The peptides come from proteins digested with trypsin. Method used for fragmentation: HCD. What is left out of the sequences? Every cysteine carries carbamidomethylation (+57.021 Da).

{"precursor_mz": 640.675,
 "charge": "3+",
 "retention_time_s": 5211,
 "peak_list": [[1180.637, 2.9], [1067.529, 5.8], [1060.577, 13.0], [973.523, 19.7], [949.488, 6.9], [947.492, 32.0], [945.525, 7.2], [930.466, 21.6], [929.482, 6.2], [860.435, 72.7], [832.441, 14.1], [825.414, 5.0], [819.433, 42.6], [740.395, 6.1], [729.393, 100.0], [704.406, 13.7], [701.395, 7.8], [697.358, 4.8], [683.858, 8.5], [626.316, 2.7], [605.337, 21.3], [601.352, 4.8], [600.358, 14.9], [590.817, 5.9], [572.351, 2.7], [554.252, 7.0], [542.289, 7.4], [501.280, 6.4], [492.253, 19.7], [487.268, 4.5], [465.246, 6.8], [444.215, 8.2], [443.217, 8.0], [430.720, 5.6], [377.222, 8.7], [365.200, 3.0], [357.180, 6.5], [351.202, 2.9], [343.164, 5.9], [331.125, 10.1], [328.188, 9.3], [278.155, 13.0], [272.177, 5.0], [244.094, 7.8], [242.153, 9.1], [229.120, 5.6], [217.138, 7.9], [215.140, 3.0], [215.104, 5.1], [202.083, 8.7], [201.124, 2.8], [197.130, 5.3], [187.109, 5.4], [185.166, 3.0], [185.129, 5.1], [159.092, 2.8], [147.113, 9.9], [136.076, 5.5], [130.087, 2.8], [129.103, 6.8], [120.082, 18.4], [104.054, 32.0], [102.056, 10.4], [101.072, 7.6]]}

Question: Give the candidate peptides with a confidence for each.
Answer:
* LRGSSVEMLQDVIDVMK (99%)

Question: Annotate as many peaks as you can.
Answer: 101.07 = immonium Q, 102.06 = immonium E, 104.05 = immonium M, 129.10 = y1-H2O, 130.09 = y1-NH3, 147.11 = y1, 187.11 = int(SV), 201.12 = int(VE-CO), 215.10 = int(DV), 229.12 = int(VE), 242.15 = int(LQ), 244.09 = int(QD), 278.16 = y2, 328.19 = int(DVI), 343.16 = int(QDV), 357.18 = int(LQD), 365.20 = b7++, 377.22 = y3, 430.72 = b8++, 443.22 = int(DVID), 465.25 = y8-H2O++, 487.27 = b9++, 492.25 = y4, 501.28 = b5, 542.29 = b10-H2O++, 605.34 = y5, 701.40 = a7, 704.41 = y6, 729.39 = b7, 819.43 = y7, 832.44 = a8, 860.44 = b8, 929.48 = y8-H2O, 930.47 = y8-NH3, 945.53 = a9, 947.49 = y8, 973.52 = b9, 1060.58 = y9